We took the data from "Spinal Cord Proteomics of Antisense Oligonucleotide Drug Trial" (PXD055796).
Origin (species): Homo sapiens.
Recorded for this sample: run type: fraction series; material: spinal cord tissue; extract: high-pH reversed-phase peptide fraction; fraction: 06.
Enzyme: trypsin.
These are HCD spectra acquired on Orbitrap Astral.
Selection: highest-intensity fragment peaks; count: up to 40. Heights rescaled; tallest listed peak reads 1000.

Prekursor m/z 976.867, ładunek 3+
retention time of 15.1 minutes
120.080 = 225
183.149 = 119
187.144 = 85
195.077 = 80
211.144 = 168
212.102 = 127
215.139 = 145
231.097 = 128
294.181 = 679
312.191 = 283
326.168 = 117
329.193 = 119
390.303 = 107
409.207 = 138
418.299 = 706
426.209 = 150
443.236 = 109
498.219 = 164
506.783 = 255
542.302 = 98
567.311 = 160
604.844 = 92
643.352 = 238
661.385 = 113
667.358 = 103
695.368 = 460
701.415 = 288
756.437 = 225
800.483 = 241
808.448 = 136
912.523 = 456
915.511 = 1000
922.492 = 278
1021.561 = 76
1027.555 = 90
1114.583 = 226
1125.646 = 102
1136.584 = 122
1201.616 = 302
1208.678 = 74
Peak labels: 329.193 -> y3, 443.236 -> y4, 542.302 -> y5, 643.352 -> y6, 756.437 -> y7, 912.523 -> y9, 1027.555 -> y10, 1114.583 -> y11, 1201.616 -> y12, 418.299 -> b1, 701.415 -> b4, 800.483 -> b5, 915.511 -> b6, 1125.646 -> b8, 426.209 -> y4-NH3, 1208.678 -> b9-H2O, 390.303 -> a1, 183.149 -> internal-PL-CO, 187.144 -> internal-LT-CO, 211.144 -> internal-PL, 215.139 -> internal-LT, 294.181 -> internal-PLT-H2O, 312.191 -> internal-PLT, 498.219 -> internal-PADVD
Suggested sequence: [TMTpro]-IPADVDPLTITSSLSSDGVLTVNGPR (0.99)
Modified residues: a TMTpro tag on the N-terminus | Formula: C121[13C]7H215N31[15N]2O44 | Backbone bonds with an ion: 14 of 25 | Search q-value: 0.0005 | Organism: Homo sapiens | Precursor neutral mass: 2927.579 Da